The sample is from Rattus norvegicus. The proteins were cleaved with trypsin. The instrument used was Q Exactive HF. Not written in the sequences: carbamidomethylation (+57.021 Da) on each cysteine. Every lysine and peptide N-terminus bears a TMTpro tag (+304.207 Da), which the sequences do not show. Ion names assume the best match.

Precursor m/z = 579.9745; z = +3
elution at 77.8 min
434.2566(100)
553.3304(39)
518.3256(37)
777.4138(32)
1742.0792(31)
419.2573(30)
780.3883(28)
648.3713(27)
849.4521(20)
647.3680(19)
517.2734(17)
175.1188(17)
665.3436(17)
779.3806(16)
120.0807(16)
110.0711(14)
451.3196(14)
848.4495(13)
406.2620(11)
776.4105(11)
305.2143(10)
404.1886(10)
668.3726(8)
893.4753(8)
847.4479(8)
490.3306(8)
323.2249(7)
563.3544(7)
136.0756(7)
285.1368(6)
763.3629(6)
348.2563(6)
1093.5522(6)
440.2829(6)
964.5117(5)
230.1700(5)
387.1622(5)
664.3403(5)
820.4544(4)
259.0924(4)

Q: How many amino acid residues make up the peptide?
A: 12 residues in total.

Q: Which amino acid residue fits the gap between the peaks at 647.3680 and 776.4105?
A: The interval measures 129.0425 and matches glutamate (E), residue mass 129.0426.

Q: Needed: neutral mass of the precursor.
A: The value is 1736.902 Da, the product of (m/z − 1.00728) and 3.

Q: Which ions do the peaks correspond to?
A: 120.0807 Imm-F | 175.1188 y1 | 305.2143 cleaved tag | 387.1622 y3-NH3 | 404.1886 y3 | 419.2573 b1 | 490.3306 a2 | 517.2734 y4 | 518.3256 b2 | 647.3680 b3 | 664.3403 y5 | 776.4105 b4 | 847.4479 b5

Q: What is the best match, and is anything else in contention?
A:
#1 NVEEAINFINDR, probability 0.99

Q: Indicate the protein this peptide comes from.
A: Aldehyde dehydrogenase family 3 member A2 (Aldh3a2, P30839), residues 344 to 355.

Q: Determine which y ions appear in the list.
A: y1, y3, y4 and y5.

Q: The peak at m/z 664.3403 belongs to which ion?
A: The peak at m/z 664.3403 is assigned to y5, which represents the last 5 residues (FINDR), charge 1+.

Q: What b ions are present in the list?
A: b1, b2, b3, b4 and b5.